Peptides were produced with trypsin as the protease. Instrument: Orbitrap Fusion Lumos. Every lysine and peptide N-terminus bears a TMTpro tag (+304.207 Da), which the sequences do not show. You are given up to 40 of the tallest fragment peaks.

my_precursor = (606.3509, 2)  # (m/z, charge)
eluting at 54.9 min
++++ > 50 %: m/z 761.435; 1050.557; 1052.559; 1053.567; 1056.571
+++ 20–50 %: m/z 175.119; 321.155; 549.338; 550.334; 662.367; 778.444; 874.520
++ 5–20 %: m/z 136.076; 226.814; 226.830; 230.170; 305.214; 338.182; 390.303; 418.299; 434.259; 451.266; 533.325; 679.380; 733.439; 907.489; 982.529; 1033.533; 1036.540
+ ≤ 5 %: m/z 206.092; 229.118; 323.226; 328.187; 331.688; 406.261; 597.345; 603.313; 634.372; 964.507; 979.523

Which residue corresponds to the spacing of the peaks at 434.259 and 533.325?
The distance between the peaks is 99.066, which fits the residue mass of valine (V), 99.068.

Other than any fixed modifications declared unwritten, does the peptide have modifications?
Modifications to report: none.

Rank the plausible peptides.
EVEVIYR (prob. 99%)

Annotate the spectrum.
Y immonium 136.076
y(1) 175.119
intact tag 305.214
y(2)-17 321.155
internal VEV 328.187
y(2) 338.182
a(1) 406.261
b(1) 434.259
y(3) 451.266
b(2) 533.325
y(4) 550.334
parent-18(2+) 597.345
a(3) 634.372
b(3) 662.367
y(5) 679.380
a(4) 733.439
b(4) 761.435
y(6) 778.444
b(5) 874.520

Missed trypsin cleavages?
No site was missed.

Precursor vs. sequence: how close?
Error -0.8 ppm vs. calculated m/z 606.3514.

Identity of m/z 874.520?
m/z 874.520, ion b(5), the first 5 residues (EVEVI), charge 1+.

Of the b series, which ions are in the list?
b1, b2, b3, b4 and b5.